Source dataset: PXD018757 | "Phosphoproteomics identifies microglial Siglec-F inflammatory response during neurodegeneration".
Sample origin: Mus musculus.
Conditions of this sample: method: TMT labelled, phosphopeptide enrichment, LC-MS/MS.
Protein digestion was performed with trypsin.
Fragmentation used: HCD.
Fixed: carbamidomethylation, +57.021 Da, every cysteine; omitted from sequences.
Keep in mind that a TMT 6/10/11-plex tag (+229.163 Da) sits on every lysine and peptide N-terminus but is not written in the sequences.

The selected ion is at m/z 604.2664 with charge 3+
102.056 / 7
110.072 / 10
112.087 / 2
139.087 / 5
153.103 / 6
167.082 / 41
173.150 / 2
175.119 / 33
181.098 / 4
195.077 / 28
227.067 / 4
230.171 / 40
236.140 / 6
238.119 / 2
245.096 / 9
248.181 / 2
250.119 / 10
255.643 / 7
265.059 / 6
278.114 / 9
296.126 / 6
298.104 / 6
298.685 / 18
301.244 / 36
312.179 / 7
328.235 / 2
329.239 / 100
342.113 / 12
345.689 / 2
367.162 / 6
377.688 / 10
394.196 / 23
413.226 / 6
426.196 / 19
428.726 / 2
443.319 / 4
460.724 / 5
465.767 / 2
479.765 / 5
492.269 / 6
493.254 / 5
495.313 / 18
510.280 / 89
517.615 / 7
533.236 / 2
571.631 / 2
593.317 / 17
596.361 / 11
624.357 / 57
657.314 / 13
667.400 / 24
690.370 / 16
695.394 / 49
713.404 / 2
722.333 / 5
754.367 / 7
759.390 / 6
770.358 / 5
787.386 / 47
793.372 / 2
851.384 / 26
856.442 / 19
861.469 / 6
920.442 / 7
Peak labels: y1 (175.119), y2 (312.179), y3 (413.226), y4 (510.280), y4++ (255.643), y5 (657.314), y6 (754.367), y6++ (377.688), b1 (329.239), b4 (722.333), b5 (793.372), y4-H2O (492.269), y4-NH3 (493.254), y5-CH4SO (593.317), y6-CH4SO (690.370), y6-CH4SO++ (345.689), y8-H3PO4 (920.442), y8-H3PO4++ (460.724), b3-H3PO4 (495.313), b4-H3PO4 (624.357), b5-H3PO4 (695.394), a1 (301.244), int. PM[+15.9949] (245.096), int. PS[+79.9663] (265.059), immonium E (102.056), immonium H (110.072), immonium R-NH3 (112.087), whole tag (230.171)
Suggested sequence: VPS[+79.9663]EAPS[+79.9663]PM[+15.9949]PTHR
How sure: confident
Modified residues: phosphorylation on S3, phosphorylation on S7 and oxidation on M9; Formula: C68[13C]4H118N19[15N]O28P2S; Calculated mass: 1809.7725 Da; Mass error: +2.7 ppm; Explained intensity: 60%; Cleavages seen: 9 of 12; Measured neutral mass: 1809.777 Da; Order not fixed by the main ion series: P2-E4, P6-S7